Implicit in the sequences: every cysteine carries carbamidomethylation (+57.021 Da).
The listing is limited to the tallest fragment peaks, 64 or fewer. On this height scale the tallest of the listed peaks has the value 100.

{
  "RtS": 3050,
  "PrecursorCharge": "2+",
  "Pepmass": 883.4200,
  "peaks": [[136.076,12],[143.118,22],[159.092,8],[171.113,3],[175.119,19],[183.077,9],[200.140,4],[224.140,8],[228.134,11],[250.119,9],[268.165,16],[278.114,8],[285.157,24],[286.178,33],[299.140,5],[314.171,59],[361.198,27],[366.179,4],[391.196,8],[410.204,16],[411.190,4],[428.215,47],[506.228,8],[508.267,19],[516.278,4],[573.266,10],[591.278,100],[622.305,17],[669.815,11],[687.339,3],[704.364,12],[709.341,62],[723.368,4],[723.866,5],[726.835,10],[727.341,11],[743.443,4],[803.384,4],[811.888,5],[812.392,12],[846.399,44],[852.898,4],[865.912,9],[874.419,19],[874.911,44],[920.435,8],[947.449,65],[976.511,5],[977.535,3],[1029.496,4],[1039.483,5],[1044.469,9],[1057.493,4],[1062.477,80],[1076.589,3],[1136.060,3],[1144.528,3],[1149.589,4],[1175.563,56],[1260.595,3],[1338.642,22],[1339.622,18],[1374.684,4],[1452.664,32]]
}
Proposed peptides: {"[Acetyl]-TGINYLDTHSNFWR": 0.99}
Elemental formula: C80H112N22O24
Calculated mass: 1764.8220 Da
Intensity explained: 87%
Cleavages seen: 12 of 13
Protein match: Outer dynein arm-docking complex subunit 4 (ODAD4, Q96NG3)
Taxon: Homo sapiens
Neutral mass: 1764.825 Da
Order not fixed by the main ion series: G2-I3
Identified fragments: Imm-Y 136.076; internal-GI-CO 143.118; Imm-W 159.092; internal-GI 171.113; y1 175.119; b2-H2O 183.077; internal-IN-CO 200.140; internal-IN 228.134; internal-NY-CO 250.119; internal-NY 278.114; internal-GIN 285.157; a3 286.178; b3 314.171; y2 361.198; internal-INY 391.196; b4-H2O 410.204; b4-NH3 411.190; b4 428.215; internal-NYLD 506.228; y3 508.267; b5-H2O 573.266; b5 591.278; y4 622.305; y10^2+ 669.815; b6-NH3 687.339; b6 704.364; y5 709.341; y11^2+ 726.835; y11^2+ iso1 727.341; y13-NH3^2+ 803.384; y13^2+ 811.888; y6 846.399; p-H2O^2+ 874.419; p-NH3^2+ 874.911; b8 920.435; y7 947.449; a9 1029.496; b9-H2O 1039.483; y8-H2O 1044.469; b9 1057.493; y8 1062.477; b10 1144.528; y9 1175.563; y11 1452.664

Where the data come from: organism=Homo sapiens. Fragmentation: HCD.